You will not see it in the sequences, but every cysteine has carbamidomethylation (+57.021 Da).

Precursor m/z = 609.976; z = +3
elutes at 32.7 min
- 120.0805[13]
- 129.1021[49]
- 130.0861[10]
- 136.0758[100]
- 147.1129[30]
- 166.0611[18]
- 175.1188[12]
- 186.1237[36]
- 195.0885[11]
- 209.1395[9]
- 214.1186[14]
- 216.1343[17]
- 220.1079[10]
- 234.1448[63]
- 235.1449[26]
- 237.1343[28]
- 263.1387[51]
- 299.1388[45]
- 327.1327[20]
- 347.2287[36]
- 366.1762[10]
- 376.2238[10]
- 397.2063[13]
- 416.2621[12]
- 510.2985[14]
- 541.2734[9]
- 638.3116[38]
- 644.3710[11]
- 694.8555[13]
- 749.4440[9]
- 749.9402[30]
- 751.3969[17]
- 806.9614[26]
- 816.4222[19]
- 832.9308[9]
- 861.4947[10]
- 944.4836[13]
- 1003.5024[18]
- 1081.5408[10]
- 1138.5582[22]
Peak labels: 175.1188 -> y1 +R; 416.2621 -> y3 +QL; 644.3710 -> y5 +ID; 816.4222 -> y7 +GD; 944.4836 -> y8 +Q; 1081.5408 -> y9 +H; 541.2734 -> y9 2+; 1138.5582 -> y10 +G; 638.3116 -> y11 2+ +H; 694.8555 -> y12 2+ +I; 751.3969 -> y13 2+ +I; 832.9308 -> y14 2+ +Y; 327.1327 -> b2 +YY; 299.1388 -> a2; 136.0758 -> Imm-Y
Possible peptides:
1. YYIIHGHQGDIDQLR | secure, 99%
Mods: none; Monoisotopic mass: 1826.9064 Da; Bonds covered: 11 of 14; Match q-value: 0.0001; Measured neutral mass: 1826.906 Da; Order not shown by the fragments: G9-D10, I11-D12, Q13-L14

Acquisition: Recorded for this sample: organism: Metallosphaera javensis; material: whole cells; treatment: none (host monoculture). Cleavage enzyme: trypsin. Setup: Orbitrap Exploris 480, HCD.